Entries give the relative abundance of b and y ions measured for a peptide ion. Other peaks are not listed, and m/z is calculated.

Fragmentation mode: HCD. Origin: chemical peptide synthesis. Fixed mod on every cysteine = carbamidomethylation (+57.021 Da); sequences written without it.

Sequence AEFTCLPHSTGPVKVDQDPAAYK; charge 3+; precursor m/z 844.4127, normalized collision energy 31
147.113	140	y1
201.087	541	b2
310.176	238	y2
348.155	169	b3
381.213	143	y3
449.203	128	b4
522.234	39	b9^2
549.303	999	y5
567.793	51	y10^2
609.234	52	b5
664.330	70	y6
694.364	73	y13^2
722.318	59	b6
744.888	50	y14^2
788.404	96	y15^2
792.389	130	y7
856.934	111	y16^2
905.460	672	y17^2
907.416	258	y8
956.429	47	b8
962.002	96	y18^2
991.967	69	b18^2
1006.484	229	y9
1042.017	70	y19^2
1092.541	119	y20^2
1233.647	55	y11
1387.722	63	y13

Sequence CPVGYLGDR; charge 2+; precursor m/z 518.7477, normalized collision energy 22
175.119	126	y1
258.091	190	b2
347.167	237	y3
357.159	707	b3
390.206	135	y7^2
414.181	99	b4
438.732	443	y8^2
460.251	240	y4
577.244	45	b5
623.315	228	y5
680.336	999	y6
690.328	76	b6
779.405	432	y7
862.376	30	b8
876.457	86	y8

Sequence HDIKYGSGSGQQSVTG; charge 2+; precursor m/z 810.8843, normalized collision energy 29
177.087	315	y2
253.093	934	b2
276.155	71	y3
366.177	533	b3
473.225	82	b9^2
494.272	196	b4
565.765	280	b11^2
629.794	675	b12^2
657.336	173	b5
673.310	999	b13^2
722.844	701	b14^2
773.368	361	b15^2
801.389	118	b7
858.410	95	b8
945.442	137	b9
964.433	85	y11
1002.464	142	b10
1127.496	100	y12
1130.522	408	b11
1255.591	141	y13
1258.581	182	b12
1345.613	112	b13
1368.675	133	y14
1444.682	63	b14
1483.702	111	y15

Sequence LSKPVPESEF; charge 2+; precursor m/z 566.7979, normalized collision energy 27
166.086	841	y1
201.123	117	b2
295.129	77	y2
311.700	10	b6^2
329.218	98	b3
376.221	72	b7^2
382.161	108	y3
419.737	92	b8^2
426.271	31	b4
466.740	12	y8^2
484.258	133	b9^2
510.256	40	y9^2
511.203	24	y4
525.340	631	b5
608.256	999	y5
622.392	33	b6
751.435	327	b7
804.377	194	y7
838.467	291	b8
932.472	183	y8
967.509	638	b9
1019.504	211	y9

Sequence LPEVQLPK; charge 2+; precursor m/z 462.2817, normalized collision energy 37
147.113	145	y1
211.144	98	b2
243.158	3	y4^2
244.166	999	y2
340.187	55	b3
357.250	207	y3
405.740	678	y7^2
439.255	35	b4
485.308	100	y4
567.314	275	b5
584.377	390	y5
680.398	7	b6
713.419	496	y6
810.472	159	y7

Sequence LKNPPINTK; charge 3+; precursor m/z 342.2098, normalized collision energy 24
147.113	170	y1
178.618	13	b3^2
227.145	58	b4^2
242.186	314	b2
248.160	255	y2
275.671	212	b5^2
286.674	112	y5^2
332.213	13	b6^2
335.200	571	y6^2
356.229	557	b3
362.203	999	y3
392.222	53	y7^2
453.282	416	b4
456.269	645	y8^2
475.287	772	y4
550.335	230	b5
572.340	887	y5
663.419	28	b6
669.393	437	y6
783.436	105	y7

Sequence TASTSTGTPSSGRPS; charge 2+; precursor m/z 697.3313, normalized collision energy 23
173.092	82	b2
203.103	73	y2
260.124	60	b3
361.172	60	b4
416.225	88	y4
611.289	165	y13^2
687.342	999	y7
707.321	158	b8
788.390	125	y8
845.411	366	y9
946.459	299	y10
1033.491	210	y11
1134.539	81	y12
1191.560	74	b13
1221.571	95	y13

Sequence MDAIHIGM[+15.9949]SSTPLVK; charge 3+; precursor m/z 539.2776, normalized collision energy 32
147.113	391	y1
228.663	22	y4^2
246.181	249	y2
247.075	427	b2
318.112	104	b3
359.265	24	y3
443.202	28	b8^2
456.318	431	y4
468.247	24	y9^2
524.789	18	y10^2
557.366	92	y5
568.255	82	b5
593.318	718	y11^2
644.398	106	y6
649.860	149	y12^2
681.339	16	b6
685.379	418	y13^2
731.430	192	y7
735.360	28	b14^2
738.360	42	b7
742.893	999	y14^2
878.465	73	y8
935.487	489	y9
1048.571	230	y10
1185.630	55	y11

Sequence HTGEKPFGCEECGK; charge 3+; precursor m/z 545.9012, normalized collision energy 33
147.113	834	y1
204.134	675	y2
239.114	952	b2
364.165	638	y3
399.201	218	b7^2
425.178	231	b4
493.208	156	y4
507.727	106	b9^2
542.215	533	y9^2
553.273	348	b5
572.248	182	b10^2
606.263	349	y10^2
622.250	232	y5
636.769	146	b11^2
699.295	567	y12^2
749.819	952	y13^2
782.281	197	y6
839.302	999	y7
986.371	420	y8
1083.423	932	y9

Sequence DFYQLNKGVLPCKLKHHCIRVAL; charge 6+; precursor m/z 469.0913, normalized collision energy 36
132.102	340	y1
203.139	38	y2
263.103	222	b2
286.200	8	y5^2
426.166	45	b3
434.745	380	y7^2
458.943	17	y11^3
483.738	24	b8^2
503.274	192	y8^2
512.287	121	y12^3
544.638	999	y13^3
554.225	21	b4
567.322	96	y9^2
582.332	75	y14^3
602.331	18	b15^3
623.864	105	y10^2
634.362	48	y16^3
677.061	22	y17^3
687.911	205	y11^2
731.423	196	y6
767.927	216	y12^2
795.456	37	y20^3
816.453	184	y13^2
868.482	111	y7
872.995	21	y14^2
966.468	102	b8
1005.541	58	y8
1133.636	17	y9

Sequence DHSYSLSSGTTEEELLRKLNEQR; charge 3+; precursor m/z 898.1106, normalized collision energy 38
175.119	221	y1
253.093	999	b2
303.178	245	y2
340.125	268	b3
503.188	30	b4
546.263	34	y4
585.359	52	y9^2
590.221	26	b5
649.881	51	y10^2
659.347	43	y5
714.402	69	y11^2
787.442	79	y6
908.482	36	y15^2
951.998	40	y16^2
995.514	131	y17^2
1052.056	60	y18^2
1095.572	97	y19^2
1177.103	67	y20^2
1220.619	67	y21^2

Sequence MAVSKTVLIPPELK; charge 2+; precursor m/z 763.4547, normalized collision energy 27
147.113	45	y1
203.085	106	b2
260.197	103	y2
302.153	53	b3
389.185	59	b4
486.292	60	y4
517.280	56	b5
569.366	40	y10^2
583.345	999	y5
612.882	75	y11^2
618.328	87	b6
662.416	61	y12^2
696.429	110	y6
697.935	34	y13^2
717.396	82	b7
809.513	128	y7
830.480	112	b8
908.582	119	y8
943.565	418	b9
1009.629	228	y9
1137.724	41	y10
1224.756	79	y11
1266.713	25	b12
1323.825	18	y12
1379.797	13	b13